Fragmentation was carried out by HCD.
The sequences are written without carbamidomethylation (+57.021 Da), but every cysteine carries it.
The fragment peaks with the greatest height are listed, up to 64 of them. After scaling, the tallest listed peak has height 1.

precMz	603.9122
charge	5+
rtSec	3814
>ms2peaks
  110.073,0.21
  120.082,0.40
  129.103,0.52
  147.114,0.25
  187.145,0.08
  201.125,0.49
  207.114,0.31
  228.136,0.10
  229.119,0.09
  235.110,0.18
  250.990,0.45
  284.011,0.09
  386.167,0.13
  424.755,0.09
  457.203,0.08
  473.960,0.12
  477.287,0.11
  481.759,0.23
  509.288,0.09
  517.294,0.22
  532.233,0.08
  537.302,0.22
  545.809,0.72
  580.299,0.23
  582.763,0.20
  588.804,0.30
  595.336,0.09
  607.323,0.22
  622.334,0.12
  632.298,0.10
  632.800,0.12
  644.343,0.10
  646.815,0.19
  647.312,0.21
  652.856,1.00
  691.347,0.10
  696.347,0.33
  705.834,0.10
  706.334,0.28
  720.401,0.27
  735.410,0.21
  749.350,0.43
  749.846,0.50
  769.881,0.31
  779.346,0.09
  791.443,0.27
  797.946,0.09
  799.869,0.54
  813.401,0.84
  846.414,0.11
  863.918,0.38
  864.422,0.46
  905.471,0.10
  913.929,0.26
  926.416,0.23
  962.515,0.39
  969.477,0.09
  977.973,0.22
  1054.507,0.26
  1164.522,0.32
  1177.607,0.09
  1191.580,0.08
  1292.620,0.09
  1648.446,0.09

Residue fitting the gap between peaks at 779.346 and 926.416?
The peaks are 147.070 apart, matching phenylalanine (F) with residue mass 147.068.

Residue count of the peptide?
A total of 26 residues.

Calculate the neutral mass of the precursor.
The expression (m/z − 1.00728) × 5 evaluates to 3014.525 Da.

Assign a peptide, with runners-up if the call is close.
  KVQEHLLANGVDLTSFVTHFEWDMAK 99%

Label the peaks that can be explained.
imm(H) 110.073, imm(F) 120.082, y(1)-H2O 129.103, y(1) 147.114, y(2)-NH3 201.125, int(NGVD) 386.167, b(7)++ 424.755, b(9)++ 517.294, y(8)++ 532.233, b(10)-NH3++ 537.302, b(10)++ 545.809, y(9)++ 582.763, b(11)++ 595.336, b(5) 622.334, y(10)++ 632.298, y(10)++ isotope 632.800, b(12)-NH3++ 644.343, b(12)++ 652.856, y(11)++ 705.834, b(6) 735.410, y(12)++ 749.350, y(12)++ isotope 749.846, y(6) 779.346, y(13)++ 799.869, y(15)++ 913.929, y(7) 926.416, y(9) 1164.522

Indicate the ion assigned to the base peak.
The peak at m/z 652.856 comes from b(12)++, that is, the first 12 residues (KVQEHLLANGVD), charge 2+.

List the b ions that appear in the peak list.
b5, b6, b7, b9, b10, b11 and b12.